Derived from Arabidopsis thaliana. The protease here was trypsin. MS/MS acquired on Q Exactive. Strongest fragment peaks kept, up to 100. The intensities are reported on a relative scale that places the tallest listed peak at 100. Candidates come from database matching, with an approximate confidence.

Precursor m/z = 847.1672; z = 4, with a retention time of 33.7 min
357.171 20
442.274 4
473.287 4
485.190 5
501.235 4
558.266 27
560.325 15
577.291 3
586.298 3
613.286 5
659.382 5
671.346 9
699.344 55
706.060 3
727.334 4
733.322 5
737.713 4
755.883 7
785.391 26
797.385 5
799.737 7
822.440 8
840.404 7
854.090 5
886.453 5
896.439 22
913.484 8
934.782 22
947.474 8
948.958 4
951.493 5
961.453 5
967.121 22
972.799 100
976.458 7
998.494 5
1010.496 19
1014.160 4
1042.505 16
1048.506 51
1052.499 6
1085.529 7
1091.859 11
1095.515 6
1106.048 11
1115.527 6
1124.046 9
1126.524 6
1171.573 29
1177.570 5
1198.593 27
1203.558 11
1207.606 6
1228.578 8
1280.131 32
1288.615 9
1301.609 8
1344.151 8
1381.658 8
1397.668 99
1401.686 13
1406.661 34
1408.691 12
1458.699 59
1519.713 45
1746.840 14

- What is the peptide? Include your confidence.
  IENINDQYWTLRAEEIPEEEKNIGPNDR (confidence 99%)

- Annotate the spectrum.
  357.171 [b3] | 485.190 [internal PEEE] | 501.235 [y4] | 558.266 [y5] | 577.291 [y10-H2O^2] | 586.298 [y10^2] | 613.286 [internal PEEEK] | 671.346 [y6] | 699.344 [b6] | 755.883 [y13^2] | 785.391 [y7] | 896.439 [y22^3] | 913.484 [y8] | 934.782 [y23^3] | 972.799 [y24^3] | 998.494 [y17^2] | 1010.496 [y25^3] | 1048.506 [y26^3] | 1171.573 [y10] | 1198.593 [y20^2] | 1228.578 [b20-NH3^2] | 1280.131 [y21^2] | 1344.151 [y22^2] | 1397.668 [y12] | 1401.686 [y23^2] | 1458.699 [y24^2] | 1746.840 [b14]